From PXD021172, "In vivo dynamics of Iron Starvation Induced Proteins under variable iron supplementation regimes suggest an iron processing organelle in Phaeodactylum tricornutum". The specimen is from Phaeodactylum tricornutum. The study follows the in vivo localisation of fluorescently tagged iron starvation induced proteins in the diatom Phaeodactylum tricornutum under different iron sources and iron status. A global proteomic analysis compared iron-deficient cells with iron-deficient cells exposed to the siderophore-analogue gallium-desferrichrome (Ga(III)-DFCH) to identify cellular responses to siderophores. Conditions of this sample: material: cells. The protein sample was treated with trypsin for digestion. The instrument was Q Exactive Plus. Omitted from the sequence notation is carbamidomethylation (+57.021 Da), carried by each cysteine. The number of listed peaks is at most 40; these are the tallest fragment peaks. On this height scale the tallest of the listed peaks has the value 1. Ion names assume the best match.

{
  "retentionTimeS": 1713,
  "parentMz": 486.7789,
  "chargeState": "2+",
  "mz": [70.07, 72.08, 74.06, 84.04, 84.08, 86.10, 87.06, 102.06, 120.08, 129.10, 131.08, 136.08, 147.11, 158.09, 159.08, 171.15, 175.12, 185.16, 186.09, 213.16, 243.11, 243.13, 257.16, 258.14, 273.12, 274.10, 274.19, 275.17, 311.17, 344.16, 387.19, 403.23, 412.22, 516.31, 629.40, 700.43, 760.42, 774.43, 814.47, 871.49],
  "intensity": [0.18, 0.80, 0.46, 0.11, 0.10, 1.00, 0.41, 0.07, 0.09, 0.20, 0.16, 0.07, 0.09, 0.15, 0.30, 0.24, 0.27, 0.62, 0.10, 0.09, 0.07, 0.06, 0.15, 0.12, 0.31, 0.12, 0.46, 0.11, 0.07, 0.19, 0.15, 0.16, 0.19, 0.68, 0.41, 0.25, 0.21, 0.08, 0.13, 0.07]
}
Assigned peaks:
immonium L/I	86.10
immonium V	72.08
y4	516.31
y2	274.19
a1	74.06
immonium N	87.06
y5	629.40
b3	273.12
b2	159.08
y1	175.12
y6	700.43
b4	344.16
a2	131.08
y3	403.23
y2-NH3	257.16
y1-NH3	158.09
y7	814.47
immonium E-H2O	84.04
int. NA	186.09
int. GNA	243.11
y8	871.49
immonium E	102.06
int. IE	243.13
Possible peptides:
1) TGNAIIEVR 99%
Chemical formula: C41H73N13O14 | Precursor mass error: +3.3 ppm | Matched intensity: 71% | Cleavages seen: 8 of 8 | Measured neutral mass: 971.543 Da